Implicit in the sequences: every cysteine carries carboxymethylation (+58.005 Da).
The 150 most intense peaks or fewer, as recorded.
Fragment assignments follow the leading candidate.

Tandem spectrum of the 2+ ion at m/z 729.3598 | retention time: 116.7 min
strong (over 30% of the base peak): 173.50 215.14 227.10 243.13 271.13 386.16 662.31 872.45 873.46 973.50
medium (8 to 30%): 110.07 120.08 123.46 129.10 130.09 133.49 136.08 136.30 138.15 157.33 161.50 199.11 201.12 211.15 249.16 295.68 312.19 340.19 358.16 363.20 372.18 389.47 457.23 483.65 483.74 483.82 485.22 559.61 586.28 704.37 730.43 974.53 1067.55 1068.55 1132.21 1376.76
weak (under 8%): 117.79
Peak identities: 363.20 (y3), 662.31 (y6), 872.45 (y8), 973.50 (y9), 271.13 (b2), 386.16 (b3), 485.22 (b4), 586.28 (b5), 243.13 (a2), 358.16 (a3), 457.23 (a4), 199.11 (internal-TP), 201.12 (internal-VT), 211.15 (internal-PI), 312.19 (internal-TPI), 873.46 (y8 13C)
Proposed peptide: [Formyl]-IEDVTPIPSDSTR
Probability: 85%
Runners-up: nothing close
Mods: formylation on the N-terminus | Elemental formula: C61H100N16O25 | Calculated mass: 1456.7046 Da | Explained intensity: 49% | Bond coverage: 6 of 12 | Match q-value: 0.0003 | Protein match: Small ribosomal subunit protein uS11 (RPS14, P62263) | Location: 129-141 | Measured neutral mass: 1456.705 Da | Order taken from the database: I1-E2, P6-I7, P8-D10, S11-R13

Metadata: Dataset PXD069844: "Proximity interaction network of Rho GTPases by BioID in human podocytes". The origin of the sample is Homo sapiens. BioID proximity labelling in immortalized human podocytes with BirA-tagged RhoA, Rac1 and Cdc42 baits. Baits cover wild-type, nucleotide-free and constitutively active forms to map interactors of each nucleotide state. The sample: material: immortalized podocytes, streptavidin pulldown; treatment: BioID bait Rac1; genotype: nucleotide-free mutant. Proteins were digested with trypsin. The instrument in this experiment was Orbitrap Fusion.